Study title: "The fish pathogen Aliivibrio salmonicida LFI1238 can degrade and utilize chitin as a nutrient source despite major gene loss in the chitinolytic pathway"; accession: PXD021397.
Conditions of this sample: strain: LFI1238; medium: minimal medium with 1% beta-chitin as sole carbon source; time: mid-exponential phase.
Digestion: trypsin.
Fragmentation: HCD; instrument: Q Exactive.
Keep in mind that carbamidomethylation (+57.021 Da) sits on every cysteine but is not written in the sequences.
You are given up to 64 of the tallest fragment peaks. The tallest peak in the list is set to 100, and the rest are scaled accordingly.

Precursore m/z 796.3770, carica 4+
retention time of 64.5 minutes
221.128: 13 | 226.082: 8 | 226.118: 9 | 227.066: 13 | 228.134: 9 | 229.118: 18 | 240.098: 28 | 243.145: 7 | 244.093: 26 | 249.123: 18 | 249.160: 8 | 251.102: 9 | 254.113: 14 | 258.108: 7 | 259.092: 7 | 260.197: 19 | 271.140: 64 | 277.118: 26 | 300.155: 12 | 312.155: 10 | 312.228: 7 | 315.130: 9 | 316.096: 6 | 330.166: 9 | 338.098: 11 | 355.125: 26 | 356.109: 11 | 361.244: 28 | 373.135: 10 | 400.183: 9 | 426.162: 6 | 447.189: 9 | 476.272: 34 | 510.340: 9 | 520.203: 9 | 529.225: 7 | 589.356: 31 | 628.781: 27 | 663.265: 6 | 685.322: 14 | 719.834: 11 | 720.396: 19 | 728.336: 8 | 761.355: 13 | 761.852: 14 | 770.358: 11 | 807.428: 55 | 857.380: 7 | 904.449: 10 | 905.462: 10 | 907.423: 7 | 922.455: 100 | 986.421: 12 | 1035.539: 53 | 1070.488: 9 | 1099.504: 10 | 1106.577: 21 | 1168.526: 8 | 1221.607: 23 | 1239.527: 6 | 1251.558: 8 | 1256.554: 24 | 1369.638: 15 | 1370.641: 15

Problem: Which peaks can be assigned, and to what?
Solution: [(260.197, "y2"), (361.244, "y3"), (476.272, "y4"), (589.356, "y5"), (720.396, "y6"), (807.428, "y7"), (922.455, "y8"), (1035.539, "y9"), (1106.577, "y10"), (1221.607, "y11"), (271.140, "b3"), (400.183, "b4"), (529.225, "b5"), (907.423, "b8"), (1070.488, "b9"), (1256.554, "b11"), (628.781, "b11^2+"), (1369.638, "b12"), (685.322, "b12^2+"), (904.449, "y8-H2O"), (254.113, "b3-NH3"), (1239.527, "b11-NH3"), (719.834, "b13-H2O^2+"), (243.145, "a3"), (221.128, "TF-CO internal"), (229.118, "VE internal"), (240.098, "EQ-H2O internal"), (244.093, "QD internal"), (249.123, "TF internal"), (258.108, "EQ internal"), (259.092, "EE internal"), (277.118, "FE internal"), (300.155, "GEL internal"), (312.155, "ELS-H2O internal"), (315.130, "QDA internal"), (330.166, "ELS internal"), (355.125, "EQD-H2O internal"), (373.135, "EQD internal"), (447.189, "LDSM internal"), (520.203, "FEQD internal"), (1370.641, "b12 isotope")]

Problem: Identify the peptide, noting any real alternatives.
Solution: NGVEEIQHYGELSTFEQDALDSMLDTLK
Probability: 0.99

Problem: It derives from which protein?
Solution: Malate dehydrogenase (mdh, B6EL39), residues 273 to 300.